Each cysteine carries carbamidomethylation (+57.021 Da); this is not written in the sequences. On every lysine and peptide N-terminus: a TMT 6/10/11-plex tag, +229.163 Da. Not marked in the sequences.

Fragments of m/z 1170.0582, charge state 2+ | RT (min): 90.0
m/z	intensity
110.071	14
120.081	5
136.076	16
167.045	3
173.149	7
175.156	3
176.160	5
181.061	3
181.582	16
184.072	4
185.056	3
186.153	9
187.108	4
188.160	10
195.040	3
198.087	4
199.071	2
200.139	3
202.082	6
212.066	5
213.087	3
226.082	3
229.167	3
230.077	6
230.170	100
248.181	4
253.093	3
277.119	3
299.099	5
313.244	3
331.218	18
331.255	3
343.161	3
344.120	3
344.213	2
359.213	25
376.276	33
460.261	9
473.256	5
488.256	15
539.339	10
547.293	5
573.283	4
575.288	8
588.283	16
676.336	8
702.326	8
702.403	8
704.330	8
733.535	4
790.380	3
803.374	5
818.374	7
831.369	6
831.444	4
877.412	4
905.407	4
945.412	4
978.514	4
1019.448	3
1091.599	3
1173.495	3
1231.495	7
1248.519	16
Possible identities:
#1 EESENSNNDIFEYYK [very high]
Modified residues: only the fixed ones | Calculated monoisotopic mass: 2338.1007 Da | Mass error: +0.5 ppm | Explained intensity: 63% | Backbone bonds with an ion: 13 of 14 | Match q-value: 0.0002 | Source protein: Plasmodium RESA N-terminal domain-containing protein (PF3D7_0402100, Q8I205) | Location: 92-106
Assigned peaks:
ion	m/z
immonium F	120.081
immonium Y	136.076
cleaved tag	230.170
a1	331.218
NDI internal	343.161
NND internal	344.120
b1	359.213
y1	376.276
a2	460.261
b2	488.256
y2	539.339
a3	547.293
b3	575.288
a4	676.336
y3	702.403
b4	704.330
a5	790.380
b5	818.374
y4	831.444
a6	877.412
b6	905.407
y5	978.514
b7	1019.448
y6	1091.599
b9-17	1231.495
b9	1248.519

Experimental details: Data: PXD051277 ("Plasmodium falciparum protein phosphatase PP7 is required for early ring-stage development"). The sample under study is from Plasmodium falciparum 3D7. Sample details: strain: 3D7 DiCre PP7-HA:loxP; material: schizonts (saponin-lysed parasite pellet); medium: RPMI 1640 with Albumax II in human erythrocytes; extract: SMOAC phosphopeptide enrichment, basic reversed-phase fractionation; tmt channels: vehicle (DMSO) vs rapamycin-induced PP7 disruption, 5 each; fraction: fraction 4. Protease used: trypsin. Fragment spectra were generated by HCD and measured on Orbitrap Eclipse.